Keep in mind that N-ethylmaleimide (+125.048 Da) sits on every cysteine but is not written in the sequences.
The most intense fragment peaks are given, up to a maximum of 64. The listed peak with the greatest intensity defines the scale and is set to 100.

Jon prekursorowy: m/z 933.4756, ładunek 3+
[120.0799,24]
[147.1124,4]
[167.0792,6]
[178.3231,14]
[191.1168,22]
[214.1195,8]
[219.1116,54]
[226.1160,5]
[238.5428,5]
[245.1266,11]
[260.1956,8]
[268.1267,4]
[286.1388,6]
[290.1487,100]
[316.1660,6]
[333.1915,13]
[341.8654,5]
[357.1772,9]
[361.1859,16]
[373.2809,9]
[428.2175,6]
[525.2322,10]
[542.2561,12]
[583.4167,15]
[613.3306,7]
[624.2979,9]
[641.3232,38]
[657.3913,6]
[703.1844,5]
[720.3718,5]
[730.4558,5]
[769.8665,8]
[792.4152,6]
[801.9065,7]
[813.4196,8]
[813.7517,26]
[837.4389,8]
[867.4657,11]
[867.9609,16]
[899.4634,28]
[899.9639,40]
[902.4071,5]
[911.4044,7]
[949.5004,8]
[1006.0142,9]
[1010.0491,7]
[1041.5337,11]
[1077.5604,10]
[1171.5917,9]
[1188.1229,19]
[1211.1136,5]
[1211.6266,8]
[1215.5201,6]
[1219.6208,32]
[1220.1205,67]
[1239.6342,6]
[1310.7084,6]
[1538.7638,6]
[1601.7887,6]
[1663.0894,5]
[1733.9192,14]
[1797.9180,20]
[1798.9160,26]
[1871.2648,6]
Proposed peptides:
1. FAAAPSTAANVPVYQANEEHM(ox)PILIK	0.99
Formula: C126H196N32O38S | Calculated mass: 2797.4109 Da | Error: -2.1 ppm | Order not shown by the fragments: F1-A2, P5-A8, N10-V11, P12-V13, Y14-A16, N17-H20, P22-I23
Peak annotations:
mz,ion
120.0799,Imm-F
147.1124,y1
191.1168,a2
214.1195,int NV
219.1116,b2
260.1956,y2
268.1267,int PST-H2O
286.1388,int PST
290.1487,b3
333.1915,a4
357.1772,int APST
361.1859,b4
373.2809,y3
542.2561,int PSTAAN
583.4167,y5
730.4558,y6
867.4657,y15-CH4SO^2+
867.9609,y15-CH4SO^2+ 13C
899.4634,y15^2+
899.9639,y15^2+ 13C
1006.0142,y17^2+
1041.5337,y18^2+
1211.1136,y22-NH3^2+
1219.6208,y22^2+
1220.1205,y22^2+ 13C
1239.6342,y10
1601.7887,y13
1733.9192,y15-CH4SO
1797.9180,y15
1798.9160,y15 13C

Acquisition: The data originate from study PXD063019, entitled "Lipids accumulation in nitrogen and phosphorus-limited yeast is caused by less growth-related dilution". Species in the dataset: Yarrowia lipolytica and Rhodotorula toruloides. Sample conditions: strain: IFO0880; material: cells; method: label-free data-dependent acquisition, Orbitrap Fusion Lumos. Proteolytic enzyme: trypsin. The method of fragmentation was HCD.